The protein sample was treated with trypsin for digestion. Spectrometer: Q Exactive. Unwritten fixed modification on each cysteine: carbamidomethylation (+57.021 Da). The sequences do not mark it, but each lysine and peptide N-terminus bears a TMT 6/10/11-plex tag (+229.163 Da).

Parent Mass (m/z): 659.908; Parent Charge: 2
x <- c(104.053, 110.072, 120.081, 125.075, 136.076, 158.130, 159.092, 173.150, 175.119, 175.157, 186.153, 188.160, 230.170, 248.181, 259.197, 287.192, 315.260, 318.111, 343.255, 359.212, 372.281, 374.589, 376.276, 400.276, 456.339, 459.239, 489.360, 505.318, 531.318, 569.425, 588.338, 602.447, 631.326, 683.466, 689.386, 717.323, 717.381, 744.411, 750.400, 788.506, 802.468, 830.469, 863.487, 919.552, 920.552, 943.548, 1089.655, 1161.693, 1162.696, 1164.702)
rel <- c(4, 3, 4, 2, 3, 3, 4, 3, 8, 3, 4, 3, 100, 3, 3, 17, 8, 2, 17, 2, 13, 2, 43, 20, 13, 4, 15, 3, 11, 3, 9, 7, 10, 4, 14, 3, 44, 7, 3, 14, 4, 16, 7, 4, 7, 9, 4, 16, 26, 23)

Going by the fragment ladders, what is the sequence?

The precursor ion at m/z 659.908 carries charge 2+, so its neutral mass is 1317.801 Da.

From the C-terminus, the y series, with water plus one proton (19.018) as its origin:
y1 376.276: +357.258 = K(+229.16)
y2 489.360: +113.084 = L/I
y3 602.447: +113.087 = L/I
y5 788.506: +186.059 = perhaps A + D, or E + G (order unknown)
y6 919.552: +131.046 = M
Difference between MH+ and the last y ion: 399.26 = perhaps A + V, or G + L/I, after taking off the terminal +229.16 (order unknown)

Beginning at a proton (1.007), read the b ions from the N-terminus:
b1 287.192: +286.185 = G with the terminal +229.16
b2 400.276: +113.084 = L/I
b3 531.318: +131.042 = M
b4 588.338: +57.020 = G
b5 717.381: +129.043 = E
b6 830.469: +113.088 = L/I
b7 943.548: +113.079 = L/I
Step from the final b ion to the whole peptide (MH+ - H2O): 357.25 = K(+229.16)

This spectrum was matched to GLMGEIIK, which has a computed mass of 1317.810 Da. These steps cannot tell L from I.

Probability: 99%
Fragment ions: Imm-M (104.053), intact tag (230.170), a1 (259.197), b1 (287.192), int MGE (318.111), a2 (372.281), y1 (376.276), b2 (400.276), y2 (489.360), b3 (531.318), b4 (588.338), y3 (602.447), a5 (689.386), b5 (717.381), y5 (788.506), a6 (802.468), b6 (830.469), y6 (919.552), b7 (943.548)